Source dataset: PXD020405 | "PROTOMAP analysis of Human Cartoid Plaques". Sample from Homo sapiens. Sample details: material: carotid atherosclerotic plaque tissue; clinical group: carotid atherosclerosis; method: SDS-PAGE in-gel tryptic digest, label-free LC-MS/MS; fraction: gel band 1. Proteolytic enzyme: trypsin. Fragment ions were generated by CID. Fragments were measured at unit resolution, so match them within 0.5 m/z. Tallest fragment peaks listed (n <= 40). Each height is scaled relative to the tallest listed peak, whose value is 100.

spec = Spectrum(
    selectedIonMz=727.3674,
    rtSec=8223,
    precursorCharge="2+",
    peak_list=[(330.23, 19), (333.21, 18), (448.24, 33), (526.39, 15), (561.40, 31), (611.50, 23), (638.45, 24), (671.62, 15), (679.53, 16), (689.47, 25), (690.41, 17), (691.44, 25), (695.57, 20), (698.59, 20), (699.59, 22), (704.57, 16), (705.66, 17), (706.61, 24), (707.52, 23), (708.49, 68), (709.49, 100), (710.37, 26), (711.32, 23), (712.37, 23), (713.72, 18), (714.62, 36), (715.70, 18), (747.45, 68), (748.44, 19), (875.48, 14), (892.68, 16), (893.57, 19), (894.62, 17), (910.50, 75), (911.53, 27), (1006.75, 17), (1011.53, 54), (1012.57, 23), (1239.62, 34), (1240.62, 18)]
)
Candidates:
1. TLDLTYWIDGTR (99%)
PTMs: none
Bonds covered: 8 of 11
Fragment matches: b3+ (330.23); y3+ (333.21); y4+ (448.24); b5-H2O+ (526.39); y5+ (561.40); y10-H2O++ (611.50); b6-H2O+ (689.47); y6+ (747.45); y6+ 13C (748.44); b7-H2O+ (875.48); b7+ (893.57); y7+ (910.50); y7+ 13C (911.53); y8+ (1011.53); y8+ 13C (1012.57); y10+ (1239.62); y10+ 13C (1240.62)